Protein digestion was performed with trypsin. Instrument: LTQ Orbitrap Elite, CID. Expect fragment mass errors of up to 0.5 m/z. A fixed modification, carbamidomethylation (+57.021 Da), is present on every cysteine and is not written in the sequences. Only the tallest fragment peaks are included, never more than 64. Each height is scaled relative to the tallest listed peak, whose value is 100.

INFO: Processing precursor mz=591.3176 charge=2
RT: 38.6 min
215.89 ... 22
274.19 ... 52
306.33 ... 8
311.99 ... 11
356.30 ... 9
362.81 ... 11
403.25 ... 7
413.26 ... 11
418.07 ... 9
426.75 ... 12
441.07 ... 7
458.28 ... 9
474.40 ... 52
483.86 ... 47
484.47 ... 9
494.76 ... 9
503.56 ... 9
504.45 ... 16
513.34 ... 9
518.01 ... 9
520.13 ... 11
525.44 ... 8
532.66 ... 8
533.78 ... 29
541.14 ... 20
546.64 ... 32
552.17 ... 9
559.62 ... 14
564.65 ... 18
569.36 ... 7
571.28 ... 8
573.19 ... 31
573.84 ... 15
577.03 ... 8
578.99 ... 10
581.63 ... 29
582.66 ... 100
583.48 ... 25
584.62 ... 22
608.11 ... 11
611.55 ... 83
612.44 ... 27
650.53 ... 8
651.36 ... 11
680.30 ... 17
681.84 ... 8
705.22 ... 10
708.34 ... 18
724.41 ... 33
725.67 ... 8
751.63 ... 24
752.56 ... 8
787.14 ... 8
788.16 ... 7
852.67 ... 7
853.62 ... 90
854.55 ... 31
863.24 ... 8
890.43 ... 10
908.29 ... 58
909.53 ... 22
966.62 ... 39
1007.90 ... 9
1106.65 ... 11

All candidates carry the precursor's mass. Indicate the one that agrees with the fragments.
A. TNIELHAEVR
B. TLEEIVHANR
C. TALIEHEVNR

Best fit: A
How many b and y ions does each candidate match? 19 for A, 4 for B and 3 for C.

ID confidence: 0.99
Explained peaks:
mz,ion
215.89,b2
274.19,y2
306.33,y5++
362.81,y6++
403.25,y3
441.07,b4-NH3
458.28,b4
474.40,y4
483.86,y8++
504.45,b9++
541.14,y9++
571.28,b5
582.66,prec-H2O++
611.55,y5
612.44,y5 isotope
708.34,b6
724.41,y6
853.62,y7
854.55,y7 isotope
890.43,b8-H2O
908.29,b8
966.62,y8